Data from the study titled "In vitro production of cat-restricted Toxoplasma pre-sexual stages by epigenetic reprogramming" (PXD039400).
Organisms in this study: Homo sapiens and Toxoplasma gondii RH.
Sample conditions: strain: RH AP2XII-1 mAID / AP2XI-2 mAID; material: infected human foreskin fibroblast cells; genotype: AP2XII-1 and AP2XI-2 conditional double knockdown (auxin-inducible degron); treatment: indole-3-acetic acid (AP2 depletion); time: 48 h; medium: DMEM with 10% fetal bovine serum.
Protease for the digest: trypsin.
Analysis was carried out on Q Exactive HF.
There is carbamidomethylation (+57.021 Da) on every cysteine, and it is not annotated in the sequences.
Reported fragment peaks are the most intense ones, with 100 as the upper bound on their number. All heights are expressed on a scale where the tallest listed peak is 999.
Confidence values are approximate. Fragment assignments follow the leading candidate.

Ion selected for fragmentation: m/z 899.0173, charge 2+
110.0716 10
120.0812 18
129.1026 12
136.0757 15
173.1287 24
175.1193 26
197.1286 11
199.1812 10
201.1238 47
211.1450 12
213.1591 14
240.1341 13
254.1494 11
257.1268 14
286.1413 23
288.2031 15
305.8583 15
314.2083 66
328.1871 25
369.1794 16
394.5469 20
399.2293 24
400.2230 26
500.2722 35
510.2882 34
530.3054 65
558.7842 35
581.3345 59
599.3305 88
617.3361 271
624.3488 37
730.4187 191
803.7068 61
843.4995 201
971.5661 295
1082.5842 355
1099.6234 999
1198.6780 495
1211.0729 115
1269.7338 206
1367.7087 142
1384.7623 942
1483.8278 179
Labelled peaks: 175.12 = y1 +R, 288.20 = y2 +L, 530.31 = y5 +GAN, 617.34 = y6 +S, 730.42 = y7 +L, 843.50 = y8 +L, 971.57 = y9 +Q, 1099.62 = y10 +Q, 1269.73 = y12 +AV, 1384.76 = y13 +D, 1483.83 = y14 +V, 201.12 = b2 +SL, 314.21 = b3 +L, 510.29 = b5-H2O, 581.33 = b6-H2O, 173.13 = a2, 213.16 = internal LV, 257.13 = internal QQ, 286.14 = internal VDA, 328.19 = internal LVD
First choice: SLLVDAVQQLLSGANLR
Chance of being right: 99%
Competing matches: none
Elemental formula: C78H137N23O25 | Backbone bonds with an ion: 12 of 16 | Source protein: Uncharacterized protein (BN1205_031710, B9QND3) | Protein positions: 474-490 | Taxon: Toxoplasma gondii | Neutral mass: 1796.020 Da